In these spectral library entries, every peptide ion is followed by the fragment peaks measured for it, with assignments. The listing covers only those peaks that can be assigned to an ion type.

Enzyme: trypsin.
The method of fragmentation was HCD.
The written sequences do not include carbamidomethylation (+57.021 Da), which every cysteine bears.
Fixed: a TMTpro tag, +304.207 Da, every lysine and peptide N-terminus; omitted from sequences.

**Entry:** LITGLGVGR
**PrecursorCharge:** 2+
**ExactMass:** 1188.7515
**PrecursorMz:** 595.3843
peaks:
418.299[100] [b1]
175.119[96] [y1]
859.557[91] [b6]
772.468[85] [y8]
689.452[83] [b4]
659.384[60] [y7]
531.383[51] [b2]
215.114[44] [y2-NH3]
390.304[43] [a1]
158.092[41] [y1-NH3]
558.337[39] [y6]
305.215[32] [whole tag]
802.538[31] [b5]
388.231[28] [y4]
632.431[27] [b3]
112.087[27] [Imm-R-NH3]
232.141[21] [y2]
371.204[21] [y4-NH3]
501.315[18] [y5]
642.356[16] [y7-NH3]
958.625[15] [b7]
Chance of being right: 99%

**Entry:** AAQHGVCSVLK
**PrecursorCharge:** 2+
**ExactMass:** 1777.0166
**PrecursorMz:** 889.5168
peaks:
451.320[100] [y1]
575.348[100] [b3]
564.405[67] [y2]
1066.626[67] [y7]
376.252[65] [b1]
712.407[65] [b4]
447.289[60] [b2]
868.496[52] [b6]
769.428[50] [b5]
910.536[49] [y5]
1203.686[45] [y8]
684.413[38] [a4]
1327.713[35] [b10]
1214.629[30] [b9]
305.215[28] [whole tag]
750.505[25] [y4]
840.501[22] [a6]
1196.617[20] [b9-H2O]
1097.549[20] [b8-H2O]
1028.528[19] [b7]
663.473[18] [y3]
547.353[18] [a3]
348.257[17] [a1]
602.346[16] [y8²⁺]
1009.604[15] [y6]
1186.633[15] [a9]
1402.783[15] [y10]
1115.560[14] [b8]
880.513[13] [precursor-H2O²⁺]
Chance of being right: 99%

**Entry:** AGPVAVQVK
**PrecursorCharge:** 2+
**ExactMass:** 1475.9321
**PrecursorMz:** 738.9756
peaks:
700.432[100] [b5]
376.252[98] [b1]
451.320[93] [y1]
799.500[79] [b6]
629.395[69] [b4]
678.447[68] [y3]
927.559[63] [b7]
433.273[56] [b2]
550.389[54] [y2]
848.553[43] [y5]
777.516[41] [y4]
1101.696[41] [y8]
305.215[39] [whole tag]
601.400[35] [a4]
1026.627[33] [b8]
348.257[29] [a1]
661.420[24] [y3-NH3]
1044.675[20] [y7]
771.504[11] [a6]
325.187[11] [internal GPVA]
672.436[10] [a5]
660.438[8] [y3-H2O]
268.166[7] [internal PVA]
899.565[7] [a7]
Chance of being right: 99%